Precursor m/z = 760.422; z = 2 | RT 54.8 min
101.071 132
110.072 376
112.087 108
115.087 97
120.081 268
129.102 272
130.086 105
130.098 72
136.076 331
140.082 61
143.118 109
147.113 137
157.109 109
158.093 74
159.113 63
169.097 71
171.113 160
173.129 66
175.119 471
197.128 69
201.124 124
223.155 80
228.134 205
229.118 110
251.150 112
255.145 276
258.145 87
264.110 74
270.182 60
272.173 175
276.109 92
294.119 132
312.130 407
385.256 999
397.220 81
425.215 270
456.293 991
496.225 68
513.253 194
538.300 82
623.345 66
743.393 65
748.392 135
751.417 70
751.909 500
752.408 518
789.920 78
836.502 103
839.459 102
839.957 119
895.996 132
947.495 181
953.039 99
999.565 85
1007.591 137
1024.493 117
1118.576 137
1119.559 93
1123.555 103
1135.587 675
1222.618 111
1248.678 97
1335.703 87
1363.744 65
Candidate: RNQNPPSLLDLPR (prob. 90%)
Formula: C65H110N22O20 | Intensity explained: 41% | Bonds covered: 5 of 12 | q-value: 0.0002 | Specificity: one end was not made by the enzyme | Residues the ladder does not order: N2-N4, P5-D10
Fragment annotation:
ion	m/z
imm. Q	101.071
imm. R-NH3	112.087
y1-H2O	157.109
y1-NH3	158.093
y1	175.119
y2-NH3	255.145
y2	272.173
y3	385.256
b4-NH3	496.225
b4	513.253
int(PPSLLD)	623.345
precursor-H2O 2+	751.417
precursor-NH3 2+	751.909
precursor-NH3 2+ isotope	752.408
y9	1007.591
b10	1135.587
b11	1248.678
y12	1363.744

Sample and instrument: The sample was prepared from Drosophila melanogaster. Peptides were generated by digestion with trypsin. Mass spectrometer Q Exactive, fragmentation HCD.